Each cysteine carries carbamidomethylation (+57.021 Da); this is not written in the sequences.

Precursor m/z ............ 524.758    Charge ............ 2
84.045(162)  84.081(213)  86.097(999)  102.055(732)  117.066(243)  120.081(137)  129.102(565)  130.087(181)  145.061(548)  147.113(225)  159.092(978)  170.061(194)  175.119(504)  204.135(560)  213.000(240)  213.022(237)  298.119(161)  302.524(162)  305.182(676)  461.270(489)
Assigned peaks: 147.113: y1+ +K; 204.135: y2+ +G; 305.182: y3+ +T; 461.270: y5+ +GV; 145.061: b2+ +SG; 129.102: y1-H2O+; 130.087: y1-NH3+; 117.066: a2+; 84.045: Imm-E-H2O; 84.081: Imm-K-NH3; 102.055: Imm-E; 159.092: Imm-W
Match: SGEWQGVTGK (confidence 0.99)
Mods: none
Theoretical neutral mass: 1047.4985 Da
Measured neutral mass: 1047.501 Da
Order taken from the database: S1-G2, E3-Q5, G6-V7

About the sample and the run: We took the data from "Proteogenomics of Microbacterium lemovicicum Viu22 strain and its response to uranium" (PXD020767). Source species: Microbacterium sp. LEw-1055. Shotgun proteomics of the bacterium Microbacterium lemovicicum Viu22 exposed to 10 µM uranyl nitrate versus an untreated control, sampled at 30 min, 4 h and 24 h. Proteins were identified against a database derived from the strain's complete genome. Conditions of this sample: strain: Viu22. Digested with trypsin. The data come from Q Exactive HF.